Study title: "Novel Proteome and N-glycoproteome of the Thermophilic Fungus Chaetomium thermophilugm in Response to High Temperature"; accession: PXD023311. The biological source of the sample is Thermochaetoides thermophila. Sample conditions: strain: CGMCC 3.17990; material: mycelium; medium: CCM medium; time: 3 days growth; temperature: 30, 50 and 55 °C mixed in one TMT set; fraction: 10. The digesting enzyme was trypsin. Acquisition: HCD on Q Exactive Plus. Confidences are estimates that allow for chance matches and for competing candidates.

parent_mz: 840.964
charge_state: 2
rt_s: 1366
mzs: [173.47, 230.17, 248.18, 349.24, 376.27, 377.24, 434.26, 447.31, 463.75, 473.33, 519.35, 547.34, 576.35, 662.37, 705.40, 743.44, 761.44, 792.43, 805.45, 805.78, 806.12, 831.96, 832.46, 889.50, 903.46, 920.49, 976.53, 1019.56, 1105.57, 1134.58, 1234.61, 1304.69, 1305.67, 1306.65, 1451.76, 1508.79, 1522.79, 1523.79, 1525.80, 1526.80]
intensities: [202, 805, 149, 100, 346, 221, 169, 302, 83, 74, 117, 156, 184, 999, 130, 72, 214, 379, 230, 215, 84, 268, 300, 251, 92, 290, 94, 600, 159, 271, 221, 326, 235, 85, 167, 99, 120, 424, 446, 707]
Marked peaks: 376.27 [y1 +K(tmt)], 447.31 [y2 +A], 576.35 [y3 +E], 705.40 [y4 +E], 792.43 [y5 +S], 920.49 [y6 +Q], 1019.56 [y7 +V], 1134.58 [y8 +D], 1304.69 [y10 +GL], 377.24 [b1 +(tmt)-F], 434.26 [b2 +G], 547.34 [b3 +L], 662.37 [b4 +D], 761.44 [b5 +V], 889.50 [b6 +Q], 976.53 [b7 +S], 1105.57 [b8 +E], 1234.61 [b9 +E], 903.46 [y6-NH3], 349.24 [a1], 519.35 [a3], 831.96 [precursor-H2O^2], 832.46 [precursor-NH3^2], 230.17 [whole tag]
What it could be:
* (tmt)-FGLDVQSEEAK(tmt) (99%)
PTMs: a TMT 6/10/11-plex tag on the N-terminus and a TMT 6/10/11-plex tag on K11
Molecular formula: C69[13C]8H123N15[15N]2O24
Calculated monoisotopic mass: 1679.9136 Da
Bond coverage: 10 of 10
Organism: Chaetomium thermophilum
Precursor neutral mass: 1679.913 Da